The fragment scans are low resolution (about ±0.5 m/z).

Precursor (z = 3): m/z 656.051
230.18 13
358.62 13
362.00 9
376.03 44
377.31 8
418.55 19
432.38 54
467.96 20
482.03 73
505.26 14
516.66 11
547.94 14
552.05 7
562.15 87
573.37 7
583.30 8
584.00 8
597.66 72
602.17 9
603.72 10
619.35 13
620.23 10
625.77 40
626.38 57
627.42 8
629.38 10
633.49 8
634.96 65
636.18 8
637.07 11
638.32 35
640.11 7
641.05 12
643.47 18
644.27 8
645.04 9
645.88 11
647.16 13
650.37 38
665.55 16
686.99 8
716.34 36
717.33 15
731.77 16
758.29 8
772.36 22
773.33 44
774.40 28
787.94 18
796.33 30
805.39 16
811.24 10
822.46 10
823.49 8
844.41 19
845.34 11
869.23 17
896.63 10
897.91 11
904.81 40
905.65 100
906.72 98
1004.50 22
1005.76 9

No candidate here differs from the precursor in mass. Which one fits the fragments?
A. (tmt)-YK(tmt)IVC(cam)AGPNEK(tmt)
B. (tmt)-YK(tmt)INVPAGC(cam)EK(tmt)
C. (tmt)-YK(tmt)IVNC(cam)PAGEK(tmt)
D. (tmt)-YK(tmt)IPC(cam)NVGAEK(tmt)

(A)
b and y ion matches: 17 for A, 9 for B, 12 for C and 8 for D.

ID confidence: very high
Ion assignments: y2 505.26 | y3 619.35 | y4 716.34 | y4++ 358.62 | y5 773.33 | y6 844.41 | y7 1004.50 | y8++ 552.05 | b3++ 432.38 | b4++ 482.03 | b5++ 562.15 | b6++ 597.66 | b7++ 625.77 | b10++ 796.33 | b2++ or y1 376.03 | precursor-H2O+++ 650.37 | y4 iso1 717.33 | y5 iso1 774.40 | y6 iso1 845.34